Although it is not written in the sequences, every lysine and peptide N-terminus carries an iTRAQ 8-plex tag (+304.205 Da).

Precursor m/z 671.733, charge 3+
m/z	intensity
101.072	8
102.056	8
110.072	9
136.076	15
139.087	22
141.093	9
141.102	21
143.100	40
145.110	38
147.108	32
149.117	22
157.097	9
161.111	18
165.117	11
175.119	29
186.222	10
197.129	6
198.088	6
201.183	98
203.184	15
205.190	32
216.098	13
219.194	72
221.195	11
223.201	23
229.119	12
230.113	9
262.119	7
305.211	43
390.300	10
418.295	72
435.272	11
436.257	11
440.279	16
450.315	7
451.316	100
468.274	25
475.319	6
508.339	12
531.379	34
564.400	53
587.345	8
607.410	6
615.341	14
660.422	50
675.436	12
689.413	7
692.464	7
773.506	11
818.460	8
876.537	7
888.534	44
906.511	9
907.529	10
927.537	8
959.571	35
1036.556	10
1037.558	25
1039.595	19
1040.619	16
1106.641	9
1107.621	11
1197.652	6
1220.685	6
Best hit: LLEIDAFNTQLK [0.99]
Theoretical neutral mass: 2012.1768 Da; From protein: Intersectin-1 (A0A3Q1HZS5); Position in protein: 526-537; Protein's organism: Acanthochromis polyacanthus; Observed mass: 2012.177 Da; Order taken from the database: none
Peak annotations: 451.316 = y1 | 564.400 = y2 | 692.464 = y3 | 418.295 = b1 | 531.379 = b2 | 660.422 = b3 | 773.506 = b4 | 888.534 = b5 | 959.571 = b6 | 1106.641 = b7 | 1220.685 = b8 | 675.436 = y3-NH3 | 390.300 = a1 | 101.072 = Imm-Q | 102.056 = Imm-E | 305.211 = cleaved tag

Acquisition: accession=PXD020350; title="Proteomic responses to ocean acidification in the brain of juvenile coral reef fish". Species of origin: Acanthochromis polyacanthus. Recorded for this sample: material: whole brain; time: juvenile, 5 weeks old; extract: protein, tryptic peptides, SCX fractionated; mixed channels: control and elevated CO2 (short-term, long-term, inter-generational) for sensitive and tolerant parental phenotypes. The protein sample was treated with trypsin for digestion. Note that the instrument was Q Exactive HF.